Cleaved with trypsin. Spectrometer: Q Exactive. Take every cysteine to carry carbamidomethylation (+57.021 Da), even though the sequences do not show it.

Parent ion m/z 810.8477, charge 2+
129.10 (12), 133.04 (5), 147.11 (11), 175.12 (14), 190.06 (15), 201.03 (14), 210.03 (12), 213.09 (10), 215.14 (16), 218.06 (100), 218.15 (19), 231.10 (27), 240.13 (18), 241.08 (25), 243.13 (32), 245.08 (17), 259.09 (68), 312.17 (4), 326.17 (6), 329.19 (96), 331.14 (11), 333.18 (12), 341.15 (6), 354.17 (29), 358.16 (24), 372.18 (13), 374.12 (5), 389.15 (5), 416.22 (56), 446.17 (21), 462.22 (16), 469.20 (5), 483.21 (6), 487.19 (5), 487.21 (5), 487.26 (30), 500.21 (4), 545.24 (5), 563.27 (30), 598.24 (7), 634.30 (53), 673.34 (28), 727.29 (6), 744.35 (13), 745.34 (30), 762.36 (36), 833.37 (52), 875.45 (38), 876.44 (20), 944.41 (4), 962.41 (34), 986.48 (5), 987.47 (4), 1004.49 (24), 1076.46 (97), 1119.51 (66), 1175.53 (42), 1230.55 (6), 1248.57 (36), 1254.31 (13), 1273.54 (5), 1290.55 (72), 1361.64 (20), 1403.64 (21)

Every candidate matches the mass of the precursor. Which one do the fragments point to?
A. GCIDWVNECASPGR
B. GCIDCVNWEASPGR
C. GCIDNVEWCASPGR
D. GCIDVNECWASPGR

D
In terms of matched b and y ions, the counts are 10 for A, 10 for B, 12 for C and 15 for D.

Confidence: 0.99
Fragment matches:
133.04  imm(C(cam))
175.12  y1
190.06  a2
218.06  b2
312.17  y3-NH3
329.19  y3
331.14  b3
389.15  internal CID
416.22  y4
446.17  b4
487.26  y5
545.24  b5
673.34  y6
833.37  y7
944.41  y8-H2O
962.41  y8
1076.46  y9
1175.53  y10
1290.55  y11
1403.64  y12